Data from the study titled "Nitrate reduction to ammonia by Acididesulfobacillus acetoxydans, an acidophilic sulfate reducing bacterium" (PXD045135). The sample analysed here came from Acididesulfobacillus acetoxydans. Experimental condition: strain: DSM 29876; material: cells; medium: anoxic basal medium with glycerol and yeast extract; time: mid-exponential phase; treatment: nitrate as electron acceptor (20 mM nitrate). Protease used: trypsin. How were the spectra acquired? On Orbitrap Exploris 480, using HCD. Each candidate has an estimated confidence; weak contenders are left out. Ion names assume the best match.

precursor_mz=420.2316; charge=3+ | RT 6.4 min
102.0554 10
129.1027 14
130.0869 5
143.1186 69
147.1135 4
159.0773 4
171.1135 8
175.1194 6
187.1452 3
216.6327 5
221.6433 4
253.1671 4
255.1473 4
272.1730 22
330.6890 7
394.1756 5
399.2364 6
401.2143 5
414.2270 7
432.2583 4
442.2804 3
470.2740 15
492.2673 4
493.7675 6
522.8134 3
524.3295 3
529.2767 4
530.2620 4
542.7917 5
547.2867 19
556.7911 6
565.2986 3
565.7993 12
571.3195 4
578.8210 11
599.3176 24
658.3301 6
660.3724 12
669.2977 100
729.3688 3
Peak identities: y(1) +K (147.1135); y(3) +RE (432.2583); y(3) 2+ (216.6327); y(4) +D (547.2867); y(5) +L (660.3724); y(5) 2+ (330.6890); b(3) +LRE (399.2364); b(4) +A (470.2740); b(5) +E (599.3176); b(8) 2+ +LDR (492.2673); b(9) 2+ +E (556.7911); y(1)-H2O (129.1027); y(1)-NH3 (130.0869); y(4)-H2O (529.2767); y(4)-NH3 (530.2620); b(2)-NH3 (253.1671); a(4) (442.2804); a(5) (571.3195); prec-H2O 3+ (414.2270); imm(E) (102.0554)
What it could be:
1) LREAELDREK 99%
Share of listed intensity explained: 36%
Backbone bonds with an ion: 7 of 9
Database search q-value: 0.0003
From protein: Nuclease SbcCD subunit C (DEACI_0396, A0A8S0VVR2)
Location: 319-328
Organism: Acididesulfobacillus acetoxydans
Order not fixed by the main ion series: L1-E3